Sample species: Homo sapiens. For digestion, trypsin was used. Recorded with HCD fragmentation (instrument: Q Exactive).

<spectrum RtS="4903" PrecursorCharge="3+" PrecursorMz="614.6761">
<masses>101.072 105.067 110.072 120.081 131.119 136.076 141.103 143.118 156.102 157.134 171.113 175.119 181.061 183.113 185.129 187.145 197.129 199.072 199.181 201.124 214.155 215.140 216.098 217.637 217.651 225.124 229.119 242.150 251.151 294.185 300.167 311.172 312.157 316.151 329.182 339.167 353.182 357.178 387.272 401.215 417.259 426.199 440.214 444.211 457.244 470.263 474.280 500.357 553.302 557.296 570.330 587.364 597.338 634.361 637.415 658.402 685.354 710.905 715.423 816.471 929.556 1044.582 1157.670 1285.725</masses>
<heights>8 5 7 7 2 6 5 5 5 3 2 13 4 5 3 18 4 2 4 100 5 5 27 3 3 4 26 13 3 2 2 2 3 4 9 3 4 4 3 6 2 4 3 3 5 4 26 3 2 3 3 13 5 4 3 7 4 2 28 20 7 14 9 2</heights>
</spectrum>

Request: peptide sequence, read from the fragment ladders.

Precursor neutral mass is 1841.006 Da (m/z 614.6761, charge state 3+).

y ladder (C-terminus first), start = water + proton (19.018):
y1 175.119: +156.101 = R
y 417.259: +242.140 = possibly E + L/I, or K + N
y 474.280: +57.021 = G
y 587.364: +113.084 = L/I
y 658.402: +71.038 = A
y 715.423: +57.021 = G
y 816.471: +101.048 = T
y 929.556: +113.085 = L/I
y 1044.582: +115.026 = D
y 1157.670: +113.088 = L/I
y 1285.725: +128.055 = Q
Whole peptide (MH+) minus the last y ion: 556.29 = a gap that this step does not resolve

Series: b; read from: N-terminus; start: a proton (1.007):
b2 229.119: +228.112 = possibly D + L/I, or E + V, or M + P
b3 316.151: +87.032 = S
b4 444.211: +128.060 = Q
b5 557.296: +113.085 = L/I
b6 685.354: +128.058 = Q

That gives <228.112>SQLQLDLTGALG<242.140>R; these steps do not settle the rest. L stands for leucine or isoleucine, which have the same mass.

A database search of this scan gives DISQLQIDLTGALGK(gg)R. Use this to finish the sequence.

- DI: calculated 228.111, observed 228.112
- K(gg): calculated 242.138, observed 242.140
Whole peptide: calculated 1841.001 Da, measured 1841.006.

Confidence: almost certain
Peak annotations:
201.124,a2
715.423,y6
216.098,internal-SQ
474.280,y3
229.119,b2
816.471,y7
187.145,internal-LT-CO
1044.582,y9
175.119,y1
587.364,y4
242.150,internal-QL
1157.670,y10
329.182,internal-ISQ
101.072,imm(Q)
929.556,y8
658.402,y5
214.155,internal-QL-CO
457.244,internal-SQLQ
215.140,internal-LT
143.118,internal-LG-CO
357.178,internal-QID
634.361,y11-H2O 2+
197.129,internal-LT-H2O
426.199,b4-H2O
685.354,b6
316.151,b3
470.263,internal-LQID
157.134,internal-AL-CO
444.211,b4
557.296,b5
185.129,internal-AL
1285.725,y11
311.172,internal-ISQ-H2O
171.113,internal-LG
300.167,internal-GK(gg)
294.185,y4 2+
417.259,y2